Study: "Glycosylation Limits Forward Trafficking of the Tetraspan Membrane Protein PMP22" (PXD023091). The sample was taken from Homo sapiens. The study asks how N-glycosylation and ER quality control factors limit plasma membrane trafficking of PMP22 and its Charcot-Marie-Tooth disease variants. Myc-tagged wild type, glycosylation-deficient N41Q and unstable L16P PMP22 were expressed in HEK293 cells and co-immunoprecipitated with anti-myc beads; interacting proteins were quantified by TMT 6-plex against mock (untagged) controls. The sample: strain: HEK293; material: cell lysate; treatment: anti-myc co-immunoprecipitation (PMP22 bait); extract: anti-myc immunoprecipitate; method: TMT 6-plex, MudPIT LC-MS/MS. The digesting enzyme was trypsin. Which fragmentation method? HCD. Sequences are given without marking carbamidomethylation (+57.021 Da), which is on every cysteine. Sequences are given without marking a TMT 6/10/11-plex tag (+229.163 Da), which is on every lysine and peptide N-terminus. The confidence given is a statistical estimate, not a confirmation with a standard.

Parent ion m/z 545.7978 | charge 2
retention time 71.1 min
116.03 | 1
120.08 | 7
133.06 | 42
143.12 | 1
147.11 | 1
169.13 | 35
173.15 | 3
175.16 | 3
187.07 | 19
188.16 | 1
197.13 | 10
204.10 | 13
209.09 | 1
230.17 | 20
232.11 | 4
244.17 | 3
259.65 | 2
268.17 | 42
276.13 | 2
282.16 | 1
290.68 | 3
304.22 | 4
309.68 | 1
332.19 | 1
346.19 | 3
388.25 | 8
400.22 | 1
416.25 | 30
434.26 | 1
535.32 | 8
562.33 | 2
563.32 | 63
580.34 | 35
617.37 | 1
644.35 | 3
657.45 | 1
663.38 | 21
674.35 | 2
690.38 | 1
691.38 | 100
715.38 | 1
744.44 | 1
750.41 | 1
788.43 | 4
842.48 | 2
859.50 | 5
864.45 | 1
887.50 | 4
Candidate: WFQPVAN
Posterior probability: 99%
Also possible: none
Mods: only the fixed ones
Molecular formula: C50[13C]4H76N11[15N]O12
Calculated mass: 1089.5810 Da
Share of listed intensity explained: 84%
Protein's organism: Homo sapiens
Termini: one end was not made by the enzyme
Residues whose order the peaks leave open: none
What each peak is:
- 116.03: y(1)-NH3
- 120.08: imm(F)
- 133.06: y(1)
- 169.13: int. PV-CO
- 187.07: y(2)-NH3
- 197.13: int. PV
- 204.10: y(2)
- 230.17: tag ion
- 268.17: int. PVA
- 276.13: int. FQ
- 388.25: a(1)
- 400.22: y(4)
- 416.25: b(1)
- 535.32: a(2)
- 563.32: b(2)
- 663.38: a(3)
- 674.35: b(3)-NH3
- 691.38: b(3)
- 788.43: b(4)
- 859.50: a(5)
- 887.50: b(5)